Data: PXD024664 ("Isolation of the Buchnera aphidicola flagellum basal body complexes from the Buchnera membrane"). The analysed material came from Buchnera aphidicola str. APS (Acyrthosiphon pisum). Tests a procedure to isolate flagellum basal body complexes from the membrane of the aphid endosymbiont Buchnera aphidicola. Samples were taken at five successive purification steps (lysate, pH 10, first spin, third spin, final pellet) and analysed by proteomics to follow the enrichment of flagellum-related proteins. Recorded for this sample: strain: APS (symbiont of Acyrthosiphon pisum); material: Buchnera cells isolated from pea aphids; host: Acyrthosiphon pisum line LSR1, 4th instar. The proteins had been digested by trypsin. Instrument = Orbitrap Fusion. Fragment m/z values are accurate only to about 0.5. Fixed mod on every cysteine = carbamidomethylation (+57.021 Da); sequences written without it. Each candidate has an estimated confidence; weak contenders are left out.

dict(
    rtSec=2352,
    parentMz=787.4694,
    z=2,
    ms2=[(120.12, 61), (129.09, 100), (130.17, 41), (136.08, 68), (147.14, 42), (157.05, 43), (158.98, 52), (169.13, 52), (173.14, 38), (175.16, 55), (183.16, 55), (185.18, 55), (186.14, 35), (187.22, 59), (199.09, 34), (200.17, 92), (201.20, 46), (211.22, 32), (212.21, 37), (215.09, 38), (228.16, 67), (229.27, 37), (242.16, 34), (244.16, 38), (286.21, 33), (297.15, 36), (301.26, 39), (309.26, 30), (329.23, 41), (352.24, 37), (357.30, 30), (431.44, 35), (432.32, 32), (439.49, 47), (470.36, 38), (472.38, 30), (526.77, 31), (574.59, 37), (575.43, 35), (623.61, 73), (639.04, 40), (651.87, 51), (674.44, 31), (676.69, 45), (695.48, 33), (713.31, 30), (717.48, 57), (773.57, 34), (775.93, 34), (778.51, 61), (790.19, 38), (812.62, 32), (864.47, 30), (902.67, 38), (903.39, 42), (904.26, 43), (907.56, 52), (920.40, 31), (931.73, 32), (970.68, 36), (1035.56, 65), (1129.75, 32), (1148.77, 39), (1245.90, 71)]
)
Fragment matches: 175.16: y1 +R | 907.56: y7 | 1035.56: y8 +K | 1148.77: y9 +I | 1245.90: y10 +P | 623.61: y10++ | 228.16: b2 +NI | 329.23: b3 +T | 200.17: a2 | 301.26: a3 | 136.08: Y immonium
ID: NITPIKEYLLLTR
Confidence in the match: 99%
Mods: none
Formula: C73H124N18O20
Matched intensity: 23%
Bond coverage: 6 of 12
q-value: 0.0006
Order taken from the database: N1-I2, E7-T12